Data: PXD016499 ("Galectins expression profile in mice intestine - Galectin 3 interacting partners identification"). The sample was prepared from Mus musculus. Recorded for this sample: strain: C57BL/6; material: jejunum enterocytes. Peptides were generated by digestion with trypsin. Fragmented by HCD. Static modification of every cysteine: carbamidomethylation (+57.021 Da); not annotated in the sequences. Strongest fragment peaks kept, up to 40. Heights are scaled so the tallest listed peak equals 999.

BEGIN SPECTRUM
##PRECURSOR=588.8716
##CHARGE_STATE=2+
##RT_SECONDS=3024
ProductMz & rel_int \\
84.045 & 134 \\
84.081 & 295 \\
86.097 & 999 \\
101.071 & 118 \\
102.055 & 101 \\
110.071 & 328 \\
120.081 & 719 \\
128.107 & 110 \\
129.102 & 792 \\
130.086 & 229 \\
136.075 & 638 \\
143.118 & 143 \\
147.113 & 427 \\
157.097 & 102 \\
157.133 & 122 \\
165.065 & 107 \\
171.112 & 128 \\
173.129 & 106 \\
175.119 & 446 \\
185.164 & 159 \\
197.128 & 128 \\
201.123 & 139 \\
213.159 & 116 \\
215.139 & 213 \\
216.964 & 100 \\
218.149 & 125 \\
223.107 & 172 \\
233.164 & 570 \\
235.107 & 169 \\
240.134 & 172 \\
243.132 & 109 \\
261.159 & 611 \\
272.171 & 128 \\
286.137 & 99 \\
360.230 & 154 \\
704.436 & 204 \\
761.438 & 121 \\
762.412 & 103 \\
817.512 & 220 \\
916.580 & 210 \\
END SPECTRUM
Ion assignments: 86.097 [L/I immonium] | 129.102 [y1-H2O] | 120.081 [F immonium] | 261.159 [b2] | 233.164 [a2] | 147.113 [y1] | 84.081 [K-NH3 immonium] | 130.086 [y1-NH3] | 817.512 [y7] | 916.580 [y8] | 704.436 [y6] | 185.164 [int(VL-CO)] | 360.230 [b3] | 84.045 [Q-NH3 immonium] | 101.071 [Q immonium] | 213.159 [int(VL)]
Candidate: LFVLLQTSKK (confidence 0.90)
Modifications: none | Monoisotopic mass: 1175.7278 Da | Precursor mass error: +0.7 ppm | Explained intensity: 59% | Protein match: Ubiquitin carboxyl-terminal hydrolase 47 (Usp47, Q8BY87) | Taxon: Mus musculus | Measured neutral mass: 1175.729 Da | Order taken from the database: L1-F2, L5-K9